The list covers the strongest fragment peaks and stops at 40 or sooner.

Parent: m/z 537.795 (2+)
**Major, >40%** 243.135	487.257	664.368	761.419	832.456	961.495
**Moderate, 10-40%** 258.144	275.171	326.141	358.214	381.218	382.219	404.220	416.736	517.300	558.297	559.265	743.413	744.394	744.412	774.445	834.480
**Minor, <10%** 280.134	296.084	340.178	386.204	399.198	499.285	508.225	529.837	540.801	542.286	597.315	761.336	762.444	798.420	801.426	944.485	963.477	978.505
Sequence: IEAPFIEQK
ID confidence: high
Not ruled out: nothing close
PTMs: none
Order not shown by the fragments: Q8-K9
Peak assignments: y7 832.456, y6 761.419, y5 664.368, y8 961.495, b2 243.135, internal PFIE 487.257, y4 517.300, b5 558.297, internal PFI 358.214, y3 404.220, y7++ 416.736, y2 275.171, y6-NH3 744.394, y6++ 381.218, y6-H2O 743.413, y2-NH3 258.144, y4-H2O 499.285, y8-NH3 944.485, y3-H2O 386.204

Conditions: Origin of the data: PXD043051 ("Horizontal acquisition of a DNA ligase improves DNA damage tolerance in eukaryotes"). This one is from Adineta vaga. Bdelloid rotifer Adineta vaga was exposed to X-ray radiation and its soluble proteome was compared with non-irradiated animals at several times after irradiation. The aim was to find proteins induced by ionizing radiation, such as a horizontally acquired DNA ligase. The sample: material: whole animal soluble protein extract. Protease: trypsin. Acquisition was done on timsTOF Pro.